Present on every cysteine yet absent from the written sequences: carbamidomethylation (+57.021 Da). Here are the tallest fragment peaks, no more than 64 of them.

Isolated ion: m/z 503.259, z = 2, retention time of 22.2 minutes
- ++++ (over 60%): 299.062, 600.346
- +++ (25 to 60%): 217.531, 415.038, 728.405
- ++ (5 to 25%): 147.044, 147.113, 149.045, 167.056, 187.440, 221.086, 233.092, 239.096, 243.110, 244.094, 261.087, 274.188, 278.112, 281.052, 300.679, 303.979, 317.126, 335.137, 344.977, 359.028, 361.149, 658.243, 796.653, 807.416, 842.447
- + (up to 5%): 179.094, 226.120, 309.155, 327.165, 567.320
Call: YNGAPTQVR
Confidence: confident, 99%
Mods: none; Formula: C43H68N14O14; Monoisotopic mass: 1004.5039 Da; Bond coverage: 5 of 8; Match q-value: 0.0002; Protein: Villin-like protein isoform X1 (vill, A0A8M9P642); Protein positions: 528-536; Organism: Danio rerio; Observed mass: 1004.503 Da; Residues whose order the peaks leave open: P5-Q7, V8-R9
Peak labels: 226.12 is int GAP, 243.11 is int NGA, 261.09 is b2-NH3, 274.19 is y2, 278.11 is b2, 300.68 is y5^2, 309.16 is int PTQ-H2O, 317.13 is b3-H2O, 327.17 is int PTQ, 335.14 is b3, 600.35 is y5, 728.41 is y7, 842.45 is y8

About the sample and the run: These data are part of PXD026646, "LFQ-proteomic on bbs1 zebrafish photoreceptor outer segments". Source organism: Danio rerio. Proteolytic enzyme: trypsin. Fragmentation by HCD; spectra measured on Q Exactive HF.